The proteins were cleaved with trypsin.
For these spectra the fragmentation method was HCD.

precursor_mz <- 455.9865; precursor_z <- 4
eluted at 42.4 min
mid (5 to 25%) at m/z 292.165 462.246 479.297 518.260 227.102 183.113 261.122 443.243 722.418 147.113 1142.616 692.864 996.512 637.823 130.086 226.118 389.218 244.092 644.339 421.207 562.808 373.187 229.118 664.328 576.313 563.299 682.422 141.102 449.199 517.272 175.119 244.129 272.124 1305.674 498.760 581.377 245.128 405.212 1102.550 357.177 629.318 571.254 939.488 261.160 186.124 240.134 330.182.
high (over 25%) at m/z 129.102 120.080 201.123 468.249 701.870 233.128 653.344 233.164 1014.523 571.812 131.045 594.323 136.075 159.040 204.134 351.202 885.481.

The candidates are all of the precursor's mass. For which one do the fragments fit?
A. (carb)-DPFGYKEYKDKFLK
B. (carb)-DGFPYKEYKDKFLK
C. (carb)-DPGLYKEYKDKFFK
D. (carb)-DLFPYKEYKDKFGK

Answer: D
In terms of matched b and y ions, the counts are 3 for A, 3 for B, 2 for C and 18 for D.

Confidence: confident, 99%
Peak assignments: imm F at 120.080, y1-H2O+ at 129.102, y1-NH3+ at 130.086, a1+ at 131.045, imm Y at 136.075, y1+ at 147.113, b1+ at 159.040, y2-H2O+ at 186.124, y2+ at 204.134, int PY-CO at 233.128, int LF-CO at 233.164, a2+ at 244.129, int FP at 245.128, int PY at 261.122, int LF at 261.160, b2+ at 272.124, int YK at 292.165, y3+ at 351.202, int PYK at 389.218, int YKE at 421.207, y7++ at 443.243, y11+++ at 468.249, y4+ at 479.297, y8-H2O++ at 498.760, y12+++ at 517.272, int PYKE at 518.260, y9-H2O++ at 562.808, y9-NH3++ at 563.299, y9++ at 571.812, y5-H2O+ at 576.313, y5+ at 594.323, y10-H2O++ at 644.339, y10++ at 653.344, y11-H2O++ at 692.864, y11++ at 701.870, y6+ at 722.418, y7+ at 885.481, y8-H2O+ at 996.512, y8+ at 1014.523, y9+ at 1142.616, y10+ at 1305.674